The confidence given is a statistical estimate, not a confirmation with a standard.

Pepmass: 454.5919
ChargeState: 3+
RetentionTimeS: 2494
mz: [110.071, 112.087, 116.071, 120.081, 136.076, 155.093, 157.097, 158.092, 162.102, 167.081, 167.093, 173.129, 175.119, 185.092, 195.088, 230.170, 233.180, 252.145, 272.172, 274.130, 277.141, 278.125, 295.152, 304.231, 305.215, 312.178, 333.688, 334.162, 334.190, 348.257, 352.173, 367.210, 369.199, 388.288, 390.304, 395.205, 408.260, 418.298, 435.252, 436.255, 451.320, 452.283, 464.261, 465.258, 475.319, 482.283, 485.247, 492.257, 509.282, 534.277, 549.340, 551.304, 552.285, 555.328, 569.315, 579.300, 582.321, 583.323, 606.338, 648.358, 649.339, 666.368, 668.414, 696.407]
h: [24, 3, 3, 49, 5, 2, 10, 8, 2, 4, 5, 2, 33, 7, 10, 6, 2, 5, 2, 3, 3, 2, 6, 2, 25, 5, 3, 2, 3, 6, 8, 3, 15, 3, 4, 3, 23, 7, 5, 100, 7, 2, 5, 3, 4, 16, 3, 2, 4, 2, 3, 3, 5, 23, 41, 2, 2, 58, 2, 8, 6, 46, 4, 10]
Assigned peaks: b1 at 436.255, b2 at 583.323, immonium F at 120.081, y6 at 666.368, y5 at 569.315, y1 at 175.119, intact tag at 305.215, immonium H at 110.071, a2 at 555.328, a1 at 408.260, y4 at 482.283, y3 at 369.199, b3 at 696.407, internal-GH at 195.088, internal-PS-CO at 157.097, y1-NH3 at 158.092, y6-H2O at 648.358, y3-NH3 at 352.173, internal-PS at 185.092, y6-NH3 at 649.339, y2-NH3 at 295.152, y2 at 312.178, internal-GH-CO at 167.093, y5-NH3 at 552.285, internal-PS-H2O at 167.081, a3 at 668.414, y4-NH3 at 465.258, y5-H2O at 551.304, y6++ at 333.688, internal-SLGH at 395.205, immonium R-NH3 at 112.087, internal-PSLGH at 492.257
Best candidate: [TMTpro]-MFLPSLGHR
Confidence: high
PTMs: a TMTpro tag on the N-terminus
Molecular formula: C56[13C]7H101N15[15N]2O14S
Cleavages seen: 8 of 8
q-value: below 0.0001
Source protein: Exosome complex component 10 (EXOSC10, Q01780)
Residues: 694-702
Protein's organism: Homo sapiens
Neutral mass: 1360.754 Da
Residues whose order the peaks leave open: none

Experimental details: Sample species: Homo sapiens. Recorded for this sample: strain: LNCaP; material: nuclear lysate. Protease for the digest: trypsin. Run on Orbitrap Exploris 480, fragmented with HCD.